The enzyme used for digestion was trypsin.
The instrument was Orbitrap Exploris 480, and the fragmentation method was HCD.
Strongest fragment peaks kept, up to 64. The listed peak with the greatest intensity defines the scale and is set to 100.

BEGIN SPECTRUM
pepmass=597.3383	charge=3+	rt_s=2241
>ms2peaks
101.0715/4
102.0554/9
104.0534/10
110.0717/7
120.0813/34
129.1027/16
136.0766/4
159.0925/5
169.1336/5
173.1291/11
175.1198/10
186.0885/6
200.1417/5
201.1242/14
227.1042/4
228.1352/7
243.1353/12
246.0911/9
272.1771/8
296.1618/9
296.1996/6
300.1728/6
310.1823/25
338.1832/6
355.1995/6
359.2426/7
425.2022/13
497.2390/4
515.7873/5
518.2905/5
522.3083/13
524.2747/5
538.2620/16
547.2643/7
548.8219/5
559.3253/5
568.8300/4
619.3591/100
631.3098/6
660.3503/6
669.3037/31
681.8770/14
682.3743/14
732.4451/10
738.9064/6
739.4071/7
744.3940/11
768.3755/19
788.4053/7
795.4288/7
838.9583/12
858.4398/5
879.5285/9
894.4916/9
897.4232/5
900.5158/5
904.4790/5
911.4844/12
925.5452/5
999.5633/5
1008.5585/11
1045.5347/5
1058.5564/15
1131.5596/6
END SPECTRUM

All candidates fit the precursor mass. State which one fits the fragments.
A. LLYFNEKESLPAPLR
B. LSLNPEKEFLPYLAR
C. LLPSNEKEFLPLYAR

Option: B; peptide: LSLNPEKEFLPYLAR.

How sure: secure, 99%
Matched peaks:
102.06,Imm-E
120.08,Imm-F
136.08,Imm-Y
173.13,a2
175.12,y1
200.14,int(LN-CO)
201.12,b2
227.10,int(PE)
228.14,int(LN)
296.20,b3-H2O
310.18,y5(2+)
355.20,int(PEK)
359.24,y3
522.31,y4
568.83,y9(2+)
619.36,y5
631.31,int(PEKEF)
681.88,y11(2+)
682.37,y11(2+) M+1
732.45,y6
738.91,y12(2+)
739.41,y12(2+) M+1
744.39,int(PEKEFL)
838.96,y14(2+)
911.48,b8
1008.56,y8
1058.56,b9